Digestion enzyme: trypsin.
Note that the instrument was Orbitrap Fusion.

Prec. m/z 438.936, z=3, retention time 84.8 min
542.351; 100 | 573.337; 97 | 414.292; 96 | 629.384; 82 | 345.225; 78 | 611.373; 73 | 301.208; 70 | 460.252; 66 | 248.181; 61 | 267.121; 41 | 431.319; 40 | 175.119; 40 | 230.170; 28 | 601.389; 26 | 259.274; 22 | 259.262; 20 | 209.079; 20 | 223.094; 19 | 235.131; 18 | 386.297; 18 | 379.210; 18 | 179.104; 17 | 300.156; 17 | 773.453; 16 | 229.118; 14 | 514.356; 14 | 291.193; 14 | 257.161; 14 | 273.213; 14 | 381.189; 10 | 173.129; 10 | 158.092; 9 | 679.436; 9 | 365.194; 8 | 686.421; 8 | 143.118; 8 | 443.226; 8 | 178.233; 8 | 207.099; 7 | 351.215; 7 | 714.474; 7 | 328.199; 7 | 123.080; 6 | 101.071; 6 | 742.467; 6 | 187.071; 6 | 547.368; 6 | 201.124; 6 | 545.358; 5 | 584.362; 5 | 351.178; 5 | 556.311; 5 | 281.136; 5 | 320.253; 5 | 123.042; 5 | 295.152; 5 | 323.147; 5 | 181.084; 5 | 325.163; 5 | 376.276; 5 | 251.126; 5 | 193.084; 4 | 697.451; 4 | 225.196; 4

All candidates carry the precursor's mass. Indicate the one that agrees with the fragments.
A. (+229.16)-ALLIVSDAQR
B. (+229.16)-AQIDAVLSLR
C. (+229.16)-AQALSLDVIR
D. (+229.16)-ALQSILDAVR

D, (+229.16)-ALQSILDAVR. Matching b and y ions: 3 for A, 4 for B, 2 for C and 11 for D.

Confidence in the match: 99%
Fragment assignments: imm(Q) 101.071 | y1-17 158.092 | internal SI-28 173.129 | y1 175.119 | internal DA 187.071 | internal SI 201.124 | internal LD 229.118 | intact tag 230.170 | y2-17 257.161 | a1 273.213 | internal LDA 300.156 | b1 301.208 | y3-17 328.199 | y3 345.225 | a2 386.297 | b2 414.292 | y4-17 443.226 | y4 460.252 | a3 514.356 | b3 542.351 | y5-17 556.311 | y5 573.337 | a4 601.389 | b4-18 611.373 | b4 629.384 | y6 686.421 | a5 714.474 | b5 742.467 | y7 773.453